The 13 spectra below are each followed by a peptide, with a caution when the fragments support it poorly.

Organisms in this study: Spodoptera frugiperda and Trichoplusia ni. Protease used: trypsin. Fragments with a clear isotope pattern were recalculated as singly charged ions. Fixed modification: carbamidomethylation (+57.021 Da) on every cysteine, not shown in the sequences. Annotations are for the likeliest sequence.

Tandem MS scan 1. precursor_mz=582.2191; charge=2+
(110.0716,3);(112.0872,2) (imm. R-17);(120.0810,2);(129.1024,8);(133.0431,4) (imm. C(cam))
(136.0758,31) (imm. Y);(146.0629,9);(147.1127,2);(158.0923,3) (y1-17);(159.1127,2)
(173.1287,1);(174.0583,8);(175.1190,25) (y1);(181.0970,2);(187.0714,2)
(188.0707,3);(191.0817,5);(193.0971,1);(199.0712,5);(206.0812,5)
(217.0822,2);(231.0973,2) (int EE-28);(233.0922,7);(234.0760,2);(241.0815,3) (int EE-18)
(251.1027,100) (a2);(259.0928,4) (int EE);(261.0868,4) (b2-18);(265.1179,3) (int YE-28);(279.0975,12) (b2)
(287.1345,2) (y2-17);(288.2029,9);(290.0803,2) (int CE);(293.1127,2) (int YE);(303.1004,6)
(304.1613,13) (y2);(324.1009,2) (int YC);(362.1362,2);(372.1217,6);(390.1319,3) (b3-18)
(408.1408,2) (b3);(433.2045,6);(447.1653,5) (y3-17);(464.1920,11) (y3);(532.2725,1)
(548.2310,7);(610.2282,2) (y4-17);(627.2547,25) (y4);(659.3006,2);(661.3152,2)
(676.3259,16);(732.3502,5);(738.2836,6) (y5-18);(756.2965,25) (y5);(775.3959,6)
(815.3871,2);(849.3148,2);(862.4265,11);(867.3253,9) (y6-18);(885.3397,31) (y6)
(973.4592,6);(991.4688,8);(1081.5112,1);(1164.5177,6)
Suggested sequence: DYEEYCER
Est. probability: 98%

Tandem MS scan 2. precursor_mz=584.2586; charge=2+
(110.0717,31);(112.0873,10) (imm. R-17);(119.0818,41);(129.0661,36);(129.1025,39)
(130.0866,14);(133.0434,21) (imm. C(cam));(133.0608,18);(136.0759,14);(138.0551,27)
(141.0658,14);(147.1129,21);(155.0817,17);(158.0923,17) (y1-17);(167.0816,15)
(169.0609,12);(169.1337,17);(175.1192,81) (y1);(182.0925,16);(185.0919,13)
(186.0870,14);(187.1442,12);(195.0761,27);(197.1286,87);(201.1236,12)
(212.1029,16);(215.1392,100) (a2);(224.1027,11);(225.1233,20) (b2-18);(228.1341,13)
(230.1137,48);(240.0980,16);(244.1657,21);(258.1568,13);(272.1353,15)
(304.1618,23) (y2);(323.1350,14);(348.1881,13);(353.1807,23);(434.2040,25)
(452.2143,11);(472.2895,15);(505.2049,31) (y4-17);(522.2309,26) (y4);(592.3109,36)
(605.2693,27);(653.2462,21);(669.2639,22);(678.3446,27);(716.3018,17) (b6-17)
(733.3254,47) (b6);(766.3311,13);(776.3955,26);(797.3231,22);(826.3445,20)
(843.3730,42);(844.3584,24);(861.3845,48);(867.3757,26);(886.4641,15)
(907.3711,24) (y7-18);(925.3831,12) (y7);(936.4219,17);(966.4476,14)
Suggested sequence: ELDKCSMER
Est. probability: 60%

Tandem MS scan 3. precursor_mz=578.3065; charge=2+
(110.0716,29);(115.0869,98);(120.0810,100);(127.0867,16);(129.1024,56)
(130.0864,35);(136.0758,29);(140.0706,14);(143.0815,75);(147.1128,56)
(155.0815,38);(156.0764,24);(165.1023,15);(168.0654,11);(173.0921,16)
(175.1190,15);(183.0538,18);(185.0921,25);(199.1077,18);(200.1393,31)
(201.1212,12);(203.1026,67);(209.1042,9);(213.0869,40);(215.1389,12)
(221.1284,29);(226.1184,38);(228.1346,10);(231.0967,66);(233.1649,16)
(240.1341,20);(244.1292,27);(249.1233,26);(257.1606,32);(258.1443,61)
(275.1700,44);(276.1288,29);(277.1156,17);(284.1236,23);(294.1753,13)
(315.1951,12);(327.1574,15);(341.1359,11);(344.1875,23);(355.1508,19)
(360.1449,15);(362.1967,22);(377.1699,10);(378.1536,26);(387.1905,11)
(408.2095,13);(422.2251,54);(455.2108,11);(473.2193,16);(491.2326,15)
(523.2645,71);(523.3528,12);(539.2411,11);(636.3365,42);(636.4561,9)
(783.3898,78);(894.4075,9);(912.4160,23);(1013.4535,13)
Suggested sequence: no reliable match

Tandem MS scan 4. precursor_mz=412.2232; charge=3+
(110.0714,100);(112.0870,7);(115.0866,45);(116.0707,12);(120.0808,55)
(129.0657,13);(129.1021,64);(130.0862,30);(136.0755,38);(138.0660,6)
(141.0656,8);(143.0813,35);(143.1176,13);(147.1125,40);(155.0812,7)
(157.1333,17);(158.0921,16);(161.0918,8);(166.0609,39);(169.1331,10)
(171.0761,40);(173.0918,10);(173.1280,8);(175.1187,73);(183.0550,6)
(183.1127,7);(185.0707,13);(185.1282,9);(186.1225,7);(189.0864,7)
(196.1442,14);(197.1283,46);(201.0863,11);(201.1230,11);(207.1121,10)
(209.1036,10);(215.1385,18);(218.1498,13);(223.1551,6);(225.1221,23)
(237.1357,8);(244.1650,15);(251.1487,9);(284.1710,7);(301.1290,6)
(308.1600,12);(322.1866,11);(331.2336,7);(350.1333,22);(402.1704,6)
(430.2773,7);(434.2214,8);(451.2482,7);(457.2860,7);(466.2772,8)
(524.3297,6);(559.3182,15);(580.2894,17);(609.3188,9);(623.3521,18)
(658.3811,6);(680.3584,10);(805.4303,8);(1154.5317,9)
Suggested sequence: no confident match

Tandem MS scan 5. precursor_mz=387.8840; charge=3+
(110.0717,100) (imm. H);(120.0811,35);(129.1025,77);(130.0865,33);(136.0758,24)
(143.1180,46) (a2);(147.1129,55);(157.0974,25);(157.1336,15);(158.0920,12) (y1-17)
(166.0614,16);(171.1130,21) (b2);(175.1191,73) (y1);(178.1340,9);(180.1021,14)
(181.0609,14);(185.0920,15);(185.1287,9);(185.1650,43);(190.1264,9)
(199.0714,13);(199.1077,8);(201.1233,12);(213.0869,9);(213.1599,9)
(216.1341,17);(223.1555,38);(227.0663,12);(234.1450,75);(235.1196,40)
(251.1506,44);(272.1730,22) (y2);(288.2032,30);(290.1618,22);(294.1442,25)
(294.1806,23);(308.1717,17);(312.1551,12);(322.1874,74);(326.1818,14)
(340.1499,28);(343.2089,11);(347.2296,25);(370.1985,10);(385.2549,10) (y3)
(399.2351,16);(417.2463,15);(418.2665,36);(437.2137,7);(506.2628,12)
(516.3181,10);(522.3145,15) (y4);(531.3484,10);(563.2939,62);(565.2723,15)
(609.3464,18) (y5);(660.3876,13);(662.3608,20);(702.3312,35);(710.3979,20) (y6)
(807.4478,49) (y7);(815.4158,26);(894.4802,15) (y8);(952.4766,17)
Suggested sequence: AVPSPTSHIPR
Est. probability: 99%

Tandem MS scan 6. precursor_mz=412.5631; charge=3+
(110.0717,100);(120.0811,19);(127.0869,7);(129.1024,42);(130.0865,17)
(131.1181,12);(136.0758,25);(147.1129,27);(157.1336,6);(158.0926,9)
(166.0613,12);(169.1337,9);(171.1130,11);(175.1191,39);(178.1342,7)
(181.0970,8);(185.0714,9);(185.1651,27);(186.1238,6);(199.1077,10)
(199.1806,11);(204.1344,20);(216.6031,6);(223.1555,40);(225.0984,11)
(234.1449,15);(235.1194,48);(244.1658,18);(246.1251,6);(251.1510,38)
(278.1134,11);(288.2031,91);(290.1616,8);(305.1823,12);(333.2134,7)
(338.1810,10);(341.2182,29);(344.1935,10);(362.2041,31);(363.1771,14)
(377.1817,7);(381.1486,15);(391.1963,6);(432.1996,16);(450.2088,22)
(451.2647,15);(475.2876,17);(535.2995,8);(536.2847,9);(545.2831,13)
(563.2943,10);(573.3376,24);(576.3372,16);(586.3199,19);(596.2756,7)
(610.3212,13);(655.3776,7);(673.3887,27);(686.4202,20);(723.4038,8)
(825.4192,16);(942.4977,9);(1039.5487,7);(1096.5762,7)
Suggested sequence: no confident match

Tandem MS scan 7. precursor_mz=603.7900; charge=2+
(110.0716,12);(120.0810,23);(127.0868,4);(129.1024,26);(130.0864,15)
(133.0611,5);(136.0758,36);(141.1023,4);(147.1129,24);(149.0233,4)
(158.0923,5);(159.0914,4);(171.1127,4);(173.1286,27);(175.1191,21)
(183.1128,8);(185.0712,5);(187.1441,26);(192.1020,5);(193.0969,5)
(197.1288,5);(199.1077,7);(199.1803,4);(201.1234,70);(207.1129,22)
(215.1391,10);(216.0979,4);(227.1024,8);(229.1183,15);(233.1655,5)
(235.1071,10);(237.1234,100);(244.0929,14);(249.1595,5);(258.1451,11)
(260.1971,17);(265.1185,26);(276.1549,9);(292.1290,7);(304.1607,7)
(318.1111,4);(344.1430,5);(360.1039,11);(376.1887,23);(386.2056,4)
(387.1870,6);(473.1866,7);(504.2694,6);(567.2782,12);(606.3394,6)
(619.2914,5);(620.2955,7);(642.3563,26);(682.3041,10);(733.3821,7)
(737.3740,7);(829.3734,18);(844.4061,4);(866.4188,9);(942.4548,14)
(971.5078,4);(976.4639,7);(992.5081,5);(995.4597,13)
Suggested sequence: unassigned

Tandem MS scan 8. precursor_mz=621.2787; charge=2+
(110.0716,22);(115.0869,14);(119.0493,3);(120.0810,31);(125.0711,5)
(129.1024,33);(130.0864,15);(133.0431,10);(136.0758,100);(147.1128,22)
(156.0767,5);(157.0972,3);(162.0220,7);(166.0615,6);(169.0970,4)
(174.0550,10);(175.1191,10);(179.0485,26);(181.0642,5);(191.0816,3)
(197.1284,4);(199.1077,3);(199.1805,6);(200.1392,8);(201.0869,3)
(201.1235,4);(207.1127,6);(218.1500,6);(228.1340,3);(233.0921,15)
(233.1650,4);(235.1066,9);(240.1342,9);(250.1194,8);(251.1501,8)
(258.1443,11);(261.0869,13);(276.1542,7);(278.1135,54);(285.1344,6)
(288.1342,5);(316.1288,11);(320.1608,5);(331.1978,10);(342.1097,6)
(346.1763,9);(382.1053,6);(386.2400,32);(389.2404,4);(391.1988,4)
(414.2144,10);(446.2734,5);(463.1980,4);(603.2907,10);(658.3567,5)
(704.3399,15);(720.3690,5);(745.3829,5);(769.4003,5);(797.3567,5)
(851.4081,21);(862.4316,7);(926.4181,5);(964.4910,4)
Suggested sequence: none found

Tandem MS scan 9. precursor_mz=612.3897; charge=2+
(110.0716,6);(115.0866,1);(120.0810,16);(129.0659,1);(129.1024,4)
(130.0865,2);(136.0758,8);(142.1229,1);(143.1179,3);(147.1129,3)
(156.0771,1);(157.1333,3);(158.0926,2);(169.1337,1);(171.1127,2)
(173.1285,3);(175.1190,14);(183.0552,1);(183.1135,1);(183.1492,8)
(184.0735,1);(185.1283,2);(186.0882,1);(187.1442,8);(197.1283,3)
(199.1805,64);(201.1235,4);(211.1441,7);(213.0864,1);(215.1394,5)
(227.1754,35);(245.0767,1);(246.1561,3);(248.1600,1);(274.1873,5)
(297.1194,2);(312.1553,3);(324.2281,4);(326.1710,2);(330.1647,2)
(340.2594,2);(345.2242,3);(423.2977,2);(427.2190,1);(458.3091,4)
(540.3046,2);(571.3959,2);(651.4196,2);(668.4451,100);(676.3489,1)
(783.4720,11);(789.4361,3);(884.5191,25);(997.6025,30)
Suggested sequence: unassigned

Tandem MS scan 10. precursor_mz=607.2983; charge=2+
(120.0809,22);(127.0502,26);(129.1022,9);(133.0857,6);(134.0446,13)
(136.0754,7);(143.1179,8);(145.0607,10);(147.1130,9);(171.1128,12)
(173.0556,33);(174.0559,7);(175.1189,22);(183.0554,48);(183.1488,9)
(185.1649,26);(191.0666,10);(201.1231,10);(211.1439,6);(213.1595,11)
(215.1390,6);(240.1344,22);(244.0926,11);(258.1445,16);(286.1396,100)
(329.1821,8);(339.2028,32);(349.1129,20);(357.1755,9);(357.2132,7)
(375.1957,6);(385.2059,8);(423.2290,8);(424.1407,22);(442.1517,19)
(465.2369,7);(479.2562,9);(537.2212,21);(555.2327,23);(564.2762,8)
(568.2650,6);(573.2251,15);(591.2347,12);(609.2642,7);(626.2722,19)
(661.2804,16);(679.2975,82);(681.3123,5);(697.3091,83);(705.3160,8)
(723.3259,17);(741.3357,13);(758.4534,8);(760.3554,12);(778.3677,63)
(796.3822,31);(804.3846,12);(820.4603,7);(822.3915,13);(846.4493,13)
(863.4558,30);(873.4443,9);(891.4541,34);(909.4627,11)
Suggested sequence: unidentified

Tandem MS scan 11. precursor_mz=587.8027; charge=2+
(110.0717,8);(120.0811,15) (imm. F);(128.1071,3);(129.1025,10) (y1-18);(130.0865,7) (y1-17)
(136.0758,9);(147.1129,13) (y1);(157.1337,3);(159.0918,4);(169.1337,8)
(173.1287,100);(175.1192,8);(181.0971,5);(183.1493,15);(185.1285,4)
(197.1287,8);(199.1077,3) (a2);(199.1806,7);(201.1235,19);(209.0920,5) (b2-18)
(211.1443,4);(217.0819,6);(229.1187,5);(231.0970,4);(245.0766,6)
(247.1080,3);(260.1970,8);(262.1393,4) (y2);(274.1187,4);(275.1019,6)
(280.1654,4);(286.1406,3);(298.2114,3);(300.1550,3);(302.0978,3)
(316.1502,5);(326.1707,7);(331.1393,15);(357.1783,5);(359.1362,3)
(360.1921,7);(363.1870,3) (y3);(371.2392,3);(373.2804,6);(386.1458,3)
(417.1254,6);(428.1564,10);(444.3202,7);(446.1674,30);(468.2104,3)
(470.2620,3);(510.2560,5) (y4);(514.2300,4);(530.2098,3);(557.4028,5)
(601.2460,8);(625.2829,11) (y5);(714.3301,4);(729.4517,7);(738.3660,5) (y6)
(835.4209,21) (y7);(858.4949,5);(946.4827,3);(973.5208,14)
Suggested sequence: EPLPIDFTDK
Est. probability: 99%

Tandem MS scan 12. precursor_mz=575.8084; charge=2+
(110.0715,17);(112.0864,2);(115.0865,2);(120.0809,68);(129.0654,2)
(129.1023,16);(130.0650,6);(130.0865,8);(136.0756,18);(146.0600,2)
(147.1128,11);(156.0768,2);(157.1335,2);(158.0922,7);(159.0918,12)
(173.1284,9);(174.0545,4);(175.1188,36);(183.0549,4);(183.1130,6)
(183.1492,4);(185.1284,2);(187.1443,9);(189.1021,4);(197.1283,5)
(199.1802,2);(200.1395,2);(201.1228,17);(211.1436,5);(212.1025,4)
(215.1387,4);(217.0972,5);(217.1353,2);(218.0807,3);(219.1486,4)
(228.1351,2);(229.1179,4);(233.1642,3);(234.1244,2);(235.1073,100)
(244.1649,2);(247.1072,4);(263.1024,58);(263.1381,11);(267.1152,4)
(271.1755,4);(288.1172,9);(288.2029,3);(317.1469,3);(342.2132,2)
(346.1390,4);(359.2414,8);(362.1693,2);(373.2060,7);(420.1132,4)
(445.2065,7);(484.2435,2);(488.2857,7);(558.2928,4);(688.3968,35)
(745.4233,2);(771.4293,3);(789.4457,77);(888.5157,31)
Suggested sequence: not identified

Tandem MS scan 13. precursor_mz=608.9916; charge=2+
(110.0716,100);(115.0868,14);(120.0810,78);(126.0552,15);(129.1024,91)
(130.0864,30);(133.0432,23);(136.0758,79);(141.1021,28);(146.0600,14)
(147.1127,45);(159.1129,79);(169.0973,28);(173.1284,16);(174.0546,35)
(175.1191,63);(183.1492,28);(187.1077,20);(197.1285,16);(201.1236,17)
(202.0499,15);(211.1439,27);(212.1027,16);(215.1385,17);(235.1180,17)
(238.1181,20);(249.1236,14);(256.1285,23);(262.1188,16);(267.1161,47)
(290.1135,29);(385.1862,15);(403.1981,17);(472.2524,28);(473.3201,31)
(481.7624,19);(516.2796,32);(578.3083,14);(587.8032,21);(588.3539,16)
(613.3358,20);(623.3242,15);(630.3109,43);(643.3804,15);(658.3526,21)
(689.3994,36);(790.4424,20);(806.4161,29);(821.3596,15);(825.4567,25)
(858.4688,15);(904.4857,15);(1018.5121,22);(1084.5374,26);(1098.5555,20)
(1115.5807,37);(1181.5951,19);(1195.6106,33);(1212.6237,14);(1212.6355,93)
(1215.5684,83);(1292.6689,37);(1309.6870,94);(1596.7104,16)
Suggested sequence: not identified